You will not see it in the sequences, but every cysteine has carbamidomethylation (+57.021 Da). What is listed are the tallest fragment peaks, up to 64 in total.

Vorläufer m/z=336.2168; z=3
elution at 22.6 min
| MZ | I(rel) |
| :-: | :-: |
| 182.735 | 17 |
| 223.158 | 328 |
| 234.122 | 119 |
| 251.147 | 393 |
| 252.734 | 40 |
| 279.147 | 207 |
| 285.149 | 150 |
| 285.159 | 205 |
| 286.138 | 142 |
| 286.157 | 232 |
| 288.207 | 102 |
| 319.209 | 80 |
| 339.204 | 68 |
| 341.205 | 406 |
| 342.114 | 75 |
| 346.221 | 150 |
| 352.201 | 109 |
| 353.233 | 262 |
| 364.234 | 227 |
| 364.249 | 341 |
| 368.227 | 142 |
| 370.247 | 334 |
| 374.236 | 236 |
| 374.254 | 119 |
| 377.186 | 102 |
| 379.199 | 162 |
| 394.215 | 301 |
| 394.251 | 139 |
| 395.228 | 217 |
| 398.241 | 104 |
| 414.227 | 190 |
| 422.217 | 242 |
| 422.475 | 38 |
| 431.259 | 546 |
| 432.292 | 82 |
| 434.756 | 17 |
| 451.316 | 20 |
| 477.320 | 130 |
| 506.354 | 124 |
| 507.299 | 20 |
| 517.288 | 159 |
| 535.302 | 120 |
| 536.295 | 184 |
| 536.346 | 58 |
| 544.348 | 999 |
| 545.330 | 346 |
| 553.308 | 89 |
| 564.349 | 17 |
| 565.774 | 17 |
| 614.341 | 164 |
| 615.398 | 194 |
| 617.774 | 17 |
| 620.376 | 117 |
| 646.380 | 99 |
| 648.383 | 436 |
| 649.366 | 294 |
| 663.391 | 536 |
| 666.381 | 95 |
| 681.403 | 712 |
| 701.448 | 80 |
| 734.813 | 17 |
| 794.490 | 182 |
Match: VILHLGNLK
Confidence: high
Also possible: nothing close
Monoisotopic mass: 1005.6335 Da
Precursor mass error: -4.9 ppm
Intensity explained: 35%
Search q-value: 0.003
Protein: Unconventional myosin-Id (Myo1d, Q5SYD0)
Protein positions: 273-281
Organism: Mus musculus
Measured neutral mass: 1005.629 Da
Explained peaks: 341.21 y6^2 | 364.23 internal-ILH | 374.24 y3 | 398.24 internal-LGNL | 414.23 y4-NH3 | 422.22 internal-HLGN | 431.26 y4 | 477.32 internal-ILHL | 544.35 y5 | 615.40 b6-H2O | 681.40 y6 | 794.49 y7

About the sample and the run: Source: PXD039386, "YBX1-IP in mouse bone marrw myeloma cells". The sample is from Mus musculus. Experimental condition: material: bone marrow myeloma cells; treatment: immunoprecipitation with anti-YBX1 antibody; extract: YBX1 immunoprecipitate, in-gel trypsin digest. Proteins were digested with trypsin. Instrument: Q Exactive HF (fragmentation by CID).